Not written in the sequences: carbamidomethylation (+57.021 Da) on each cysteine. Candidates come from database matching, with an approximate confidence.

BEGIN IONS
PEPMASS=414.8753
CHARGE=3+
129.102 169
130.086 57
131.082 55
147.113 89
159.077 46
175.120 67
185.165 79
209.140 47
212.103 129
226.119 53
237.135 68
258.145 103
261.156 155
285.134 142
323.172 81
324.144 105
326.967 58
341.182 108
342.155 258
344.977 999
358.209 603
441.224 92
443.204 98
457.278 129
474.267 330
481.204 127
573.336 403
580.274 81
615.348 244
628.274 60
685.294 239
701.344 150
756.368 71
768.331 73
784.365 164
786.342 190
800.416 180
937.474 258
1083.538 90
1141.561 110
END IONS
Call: TGFHVEDVPNK
Assignment confidence: almost certain
Chemical formula: C55H83N15O18
Precursor error: +0.0 ppm
Protein: Methanethiol oxidase (LOC113496966, A0A7E5VV14)
Neutral mass: 1241.604 Da
Residues whose order the peaks leave open: E6-D7
What each peak is: 129.10 y1-18; 130.09 y1-17; 131.08 y2^2+; 147.11 y1; 159.08 b2; 261.16 y2; 341.18 y3-17; 342.16 GFH internal; 358.21 y3; 441.22 GFHV internal; 443.20 b4; 457.28 y4; 481.20 HVED internal; 701.34 y6; 768.33 b7-18; 786.34 b7; 800.42 y7; 937.47 y8; 1141.56 y10

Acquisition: The study covers Spodoptera frugiperda and Trichoplusia ni. Digestion of the proteins employed trypsin. Fragment peaks have been charge-reduced to 1+ wherever their charge could be determined.